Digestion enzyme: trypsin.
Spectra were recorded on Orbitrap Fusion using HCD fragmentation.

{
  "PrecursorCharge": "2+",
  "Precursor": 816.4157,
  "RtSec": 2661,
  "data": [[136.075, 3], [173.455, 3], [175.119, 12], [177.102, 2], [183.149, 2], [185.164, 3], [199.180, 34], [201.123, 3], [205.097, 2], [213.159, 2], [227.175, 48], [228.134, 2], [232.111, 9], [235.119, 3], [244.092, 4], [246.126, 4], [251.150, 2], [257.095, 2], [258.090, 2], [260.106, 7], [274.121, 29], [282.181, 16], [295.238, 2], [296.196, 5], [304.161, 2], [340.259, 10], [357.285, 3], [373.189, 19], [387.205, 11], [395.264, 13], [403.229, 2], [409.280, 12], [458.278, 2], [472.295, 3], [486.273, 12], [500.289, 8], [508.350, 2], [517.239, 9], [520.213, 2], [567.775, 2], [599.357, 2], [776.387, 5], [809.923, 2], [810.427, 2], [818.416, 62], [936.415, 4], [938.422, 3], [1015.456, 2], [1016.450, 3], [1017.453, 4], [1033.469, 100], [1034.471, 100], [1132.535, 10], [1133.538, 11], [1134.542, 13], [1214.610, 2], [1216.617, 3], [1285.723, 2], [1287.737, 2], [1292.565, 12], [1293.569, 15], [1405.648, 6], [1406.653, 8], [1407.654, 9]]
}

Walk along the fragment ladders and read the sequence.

A precursor at m/z 816.4157 with charge 2+ means a neutral mass of 1630.817 Da.

With water plus a proton (19.018) as the starting point, the y ladder from the C-terminus reads:
y1 175.119: +156.101 = R
y2 304.161: +129.042 = E
y3 403.229: +99.068 = V
y 776.387: +373.158 = a stretch that the mass alone does not identify
y 936.415: +160.028 = C(+57.02)
y 1033.469: +97.054 = P
y 1132.535: +99.066 = V
y 1292.565: +160.030 = C(+57.02)
y 1405.648: +113.083 = L/I
Last y -> MH+ (whole peptide): 226.18 = a gap consistent with L/I + L/I

Stepping through the b ions from the N-terminus, beginning from a proton (1.007):
b2 227.175: +226.168 = a gap consistent with L/I + L/I
b3 340.259: +113.084 = L/I
b4 500.289: +160.030 = C(+57.02)
b5 599.357: +99.068 = V

What the steps support is (226.168 Da)LC(cam)VPC(cam)(373.158 Da)VER; they leave the rest open. I and L are not distinguished.

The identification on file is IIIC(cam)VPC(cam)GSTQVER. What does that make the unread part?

Gap 226.168 -> II (226.168)
Gap 373.158 -> GSTQ (373.160)
Total: 1630.817 Da calculated, 1630.817 Da from the precursor.

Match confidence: 99%
Assignments: 175.119: y1, 199.180: a2, 227.175: b2, 304.161: y2, 340.259: b3, 373.189: internal IC(cam)V, 387.205: internal IIC(cam), 403.229: y3, 472.295: a4, 486.273: internal IIC(cam)V, 500.289: b4, 517.239: y9^2+, 599.357: b5, 776.387: y7, 936.415: y8, 1015.456: y9-H2O, 1016.450: y9-NH3, 1017.453: y9-NH3 isotope, 1033.469: y9, 1034.471: y9 isotope, 1132.535: y10, 1133.538: y10 isotope, 1134.542: y10 2nd isotope, 1292.565: y11, 1293.569: y11 isotope, 1405.648: y12, 1406.653: y12 isotope, 1407.654: y12 2nd isotope